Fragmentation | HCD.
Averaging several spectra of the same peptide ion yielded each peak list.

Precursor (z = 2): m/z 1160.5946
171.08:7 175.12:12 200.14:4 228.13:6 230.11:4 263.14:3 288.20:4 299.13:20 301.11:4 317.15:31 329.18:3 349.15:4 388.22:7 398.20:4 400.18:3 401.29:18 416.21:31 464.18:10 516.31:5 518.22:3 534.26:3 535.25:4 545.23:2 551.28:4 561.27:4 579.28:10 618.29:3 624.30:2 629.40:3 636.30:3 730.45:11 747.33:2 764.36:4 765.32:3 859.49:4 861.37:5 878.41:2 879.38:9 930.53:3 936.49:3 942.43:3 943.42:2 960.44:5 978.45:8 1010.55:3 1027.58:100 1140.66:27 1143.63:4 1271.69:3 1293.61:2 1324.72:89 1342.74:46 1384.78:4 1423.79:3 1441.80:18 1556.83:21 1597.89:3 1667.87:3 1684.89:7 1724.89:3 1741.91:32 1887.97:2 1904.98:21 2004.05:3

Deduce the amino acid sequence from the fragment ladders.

The precursor at m/z 1160.5946 with charge 2+ has a neutral mass of 2319.175 Da.

Stepping through the y ions from the C-terminus, beginning from water plus a proton (19.018):
y1 175.12: +156.10 = R
y2 288.20: +113.08 = L/I
y3 401.29: +113.09 = L/I
y4 516.31: +115.02 = D
y5 629.40: +113.09 = L/I
y6 730.45: +101.05 = T
y7 859.49: +129.04 = E
y8 930.53: +71.04 = A
y9 1027.58: +97.05 = P
y10 1140.66: +113.08 = L/I
y 1342.74: +202.08 = a gap that could be A + M, or C + V, or T + T
y 1441.80: +99.06 = V
y 1556.83: +115.03 = D
y 1684.89: +128.06 = Q
y 1741.91: +57.02 = G
y 1904.98: +163.07 = Y
y 2004.05: +99.07 = V
From the end of the y ladder to the whole peptide (MH+): 316.13 = a stretch that the mass alone does not identify

b series, read from the N-terminus, starting from a proton (1.007):
b 317.15: +316.14 = a stretch that the mass alone does not identify
b 416.21: +99.06 = V
b 579.28: +163.07 = Y
b 636.30: +57.02 = G
b 764.36: +128.06 = Q
b 879.38: +115.02 = D
b 978.45: +99.07 = V
b 1293.61: +315.16 = a stretch that the mass alone does not identify

Combined: <gap 316.14>VYGQDV<gap 202.08>LPAETLDLLR. These steps give only the mass of each gap. L = Leu or Ile.

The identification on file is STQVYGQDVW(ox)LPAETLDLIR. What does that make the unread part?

316.14 Da is STQ, whose residues add up to 316.138.
202.08 Da is W(ox), whose residues add up to 202.074.
The whole peptide comes to 2319.175 Da, against 2319.175 measured.

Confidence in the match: confident, 99%
Identified fragments:
b2-18 171.08
y1 175.12
int(QV-28) 200.14
int(QV) 228.13
int(TQ) 230.11
int(VY) 263.14
y2 288.20
b3-18 299.13
int(GQD) 301.11
b3 317.15
int(TQV) 329.18
int(YGQ) 349.15
a4 388.22
b4-18 398.20
int(GQDV) 400.18
y3 401.29
b4 416.21
int(YGQD) 464.18
y4 516.31
int(QDVW(ox)) 545.23
a5 551.28
b5-18 561.27
b5 579.28
b6-18 618.29
y5 629.40
b6 636.30
y6 730.45
b7-17 747.33
b7 764.36
y7 859.49
b8-18 861.37
b8 879.38
y8 930.53
b9-18 960.44
b9 978.45
y9-17 1010.55
y9 1027.58
y10 1140.66
b11 1293.61
y11-18 1324.72
y11 1342.74
y12-18 1423.79
y12 1441.80
y13 1556.83
y14-17 1667.87
y14 1684.89
y15-17 1724.89
y15 1741.91
y16 1904.98
y17 2004.05